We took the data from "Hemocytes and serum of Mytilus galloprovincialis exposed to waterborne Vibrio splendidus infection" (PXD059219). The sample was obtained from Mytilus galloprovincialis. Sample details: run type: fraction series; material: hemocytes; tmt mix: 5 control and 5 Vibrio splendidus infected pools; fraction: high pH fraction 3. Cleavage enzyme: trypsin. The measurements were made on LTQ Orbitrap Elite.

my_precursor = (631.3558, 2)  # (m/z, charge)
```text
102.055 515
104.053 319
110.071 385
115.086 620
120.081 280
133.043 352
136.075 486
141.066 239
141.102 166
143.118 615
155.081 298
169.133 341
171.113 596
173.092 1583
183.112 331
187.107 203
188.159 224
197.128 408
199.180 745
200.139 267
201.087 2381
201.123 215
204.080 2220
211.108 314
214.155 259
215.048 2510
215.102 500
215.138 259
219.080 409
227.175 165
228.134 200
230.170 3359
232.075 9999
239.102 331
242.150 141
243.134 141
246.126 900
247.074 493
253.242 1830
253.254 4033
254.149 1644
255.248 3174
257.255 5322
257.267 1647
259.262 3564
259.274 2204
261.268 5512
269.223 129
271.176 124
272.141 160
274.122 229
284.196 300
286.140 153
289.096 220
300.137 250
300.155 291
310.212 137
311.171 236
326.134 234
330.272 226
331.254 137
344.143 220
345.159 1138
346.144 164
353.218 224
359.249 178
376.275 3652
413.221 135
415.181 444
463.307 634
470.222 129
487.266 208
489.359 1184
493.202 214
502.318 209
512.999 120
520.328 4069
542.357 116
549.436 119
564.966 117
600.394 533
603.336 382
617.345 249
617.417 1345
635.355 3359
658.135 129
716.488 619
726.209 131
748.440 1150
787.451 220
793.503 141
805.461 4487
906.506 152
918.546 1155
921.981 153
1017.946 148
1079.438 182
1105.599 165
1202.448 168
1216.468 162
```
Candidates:
- AEVDMVQIK[+229.1629], probable
Calculated mass: 1260.6951 Da; Matched intensity: 17%; Bonds covered: 7 of 8; From protein: Annexin (MGAL_10B077544, A0A8B6CAA6); Protein positions: 444-452; Precursor neutral mass: 1260.697 Da; Order not fixed by the main ion series: A1-E2
What each peak is: y1 (376.28) | y2 (489.36) | y3 (617.42) | y4 (716.49) | b2 (201.09) | b3 (300.16) | b4 (415.18) | y1-NH3 (359.25) | y3-NH3 (600.39) | a2 (173.09) | immonium E (102.06) | immonium M (104.05) | whole tag (230.17)